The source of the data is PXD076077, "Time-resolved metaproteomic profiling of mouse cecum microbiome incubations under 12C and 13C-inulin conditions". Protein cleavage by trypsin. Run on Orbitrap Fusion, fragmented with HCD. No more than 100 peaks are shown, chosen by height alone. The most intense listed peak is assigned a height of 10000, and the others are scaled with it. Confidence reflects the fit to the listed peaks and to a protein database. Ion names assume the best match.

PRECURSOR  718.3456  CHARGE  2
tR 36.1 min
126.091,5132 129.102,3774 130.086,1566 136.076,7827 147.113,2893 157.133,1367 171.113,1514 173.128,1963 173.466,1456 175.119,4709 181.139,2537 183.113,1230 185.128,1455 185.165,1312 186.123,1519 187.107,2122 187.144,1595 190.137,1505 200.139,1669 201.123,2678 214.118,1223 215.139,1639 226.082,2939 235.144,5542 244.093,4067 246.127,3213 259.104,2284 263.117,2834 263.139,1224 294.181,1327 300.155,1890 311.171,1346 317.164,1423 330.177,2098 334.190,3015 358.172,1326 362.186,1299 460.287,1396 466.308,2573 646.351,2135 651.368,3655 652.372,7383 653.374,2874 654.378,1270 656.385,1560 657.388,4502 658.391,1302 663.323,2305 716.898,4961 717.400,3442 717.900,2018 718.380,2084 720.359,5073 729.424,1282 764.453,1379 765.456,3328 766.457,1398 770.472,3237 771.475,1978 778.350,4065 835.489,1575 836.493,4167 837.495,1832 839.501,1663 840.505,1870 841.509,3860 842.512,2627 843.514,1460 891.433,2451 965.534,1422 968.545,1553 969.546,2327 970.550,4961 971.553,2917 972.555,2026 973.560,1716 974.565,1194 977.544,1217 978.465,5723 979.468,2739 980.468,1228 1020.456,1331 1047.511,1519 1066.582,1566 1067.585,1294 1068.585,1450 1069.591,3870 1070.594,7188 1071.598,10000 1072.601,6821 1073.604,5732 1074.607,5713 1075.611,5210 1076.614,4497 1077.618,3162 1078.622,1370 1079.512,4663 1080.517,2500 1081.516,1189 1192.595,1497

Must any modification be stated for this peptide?
Yes, list carbamidomethylation on C9.

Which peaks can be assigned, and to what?
175.119 (y1 +R) | 663.323 (y5) | 778.350 (y6 +D) | 891.433 (y7 +I) | 978.465 (y8 +S) | 1079.512 (y9 +T) | 1192.595 (y10 +I) | 244.093 (b2 +EN) | 226.082 (b2-H2O) | 979.468 (y8 13C) | 980.468 (y8 13C2) | 1080.517 (y9 13C) | 1081.516 (y9 13C2)

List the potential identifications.
ENITSIDNC[Carbamidomethyl]ITR (very strong)

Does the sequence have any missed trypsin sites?
No missed cleavages.

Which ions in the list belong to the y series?
y1, y5, y6, y7, y8, y9 and y10.

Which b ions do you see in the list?
b2.